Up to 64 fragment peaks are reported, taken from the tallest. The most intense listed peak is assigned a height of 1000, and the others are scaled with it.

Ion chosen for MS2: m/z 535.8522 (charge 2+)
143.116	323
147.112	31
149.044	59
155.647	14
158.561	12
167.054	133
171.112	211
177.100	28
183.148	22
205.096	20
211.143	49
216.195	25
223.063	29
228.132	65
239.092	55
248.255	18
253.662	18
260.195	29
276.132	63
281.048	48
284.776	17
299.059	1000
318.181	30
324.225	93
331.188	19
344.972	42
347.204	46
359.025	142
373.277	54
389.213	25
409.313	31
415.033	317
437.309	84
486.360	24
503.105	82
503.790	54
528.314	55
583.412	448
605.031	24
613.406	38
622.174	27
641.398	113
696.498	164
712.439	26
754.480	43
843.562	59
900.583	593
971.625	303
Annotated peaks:
a2: 143.116
y1: 147.112
b2: 171.112
internal GF-CO: 177.100
internal LP-CO: 183.148
internal GF: 205.096
internal LP: 211.143
b3: 228.132
y2: 260.195
internal AGF: 276.132
internal GFL: 318.181
internal LPL: 324.225
y3: 373.277
internal AGFL: 389.213
internal LPLL: 437.309
y4: 486.360
y5: 583.412
y6: 696.498
y7: 843.562
y8: 900.583
y9: 971.625
Leading candidate: VAGFLPLLLK
How sure: high, 99%
Next best: nothing close
Monoisotopic mass: 1069.6900 Da
Error: -0.1 ppm
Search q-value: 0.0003

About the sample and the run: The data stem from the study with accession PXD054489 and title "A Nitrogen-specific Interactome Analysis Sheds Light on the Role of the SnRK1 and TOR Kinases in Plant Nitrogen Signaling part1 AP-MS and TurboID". Sampled organism(s): Arabidopsis thaliana. The sample: strain: PSB-D cell culture; material: cell suspension culture cells. Proteins were proteolysed with trypsin. The data come from Q Exactive.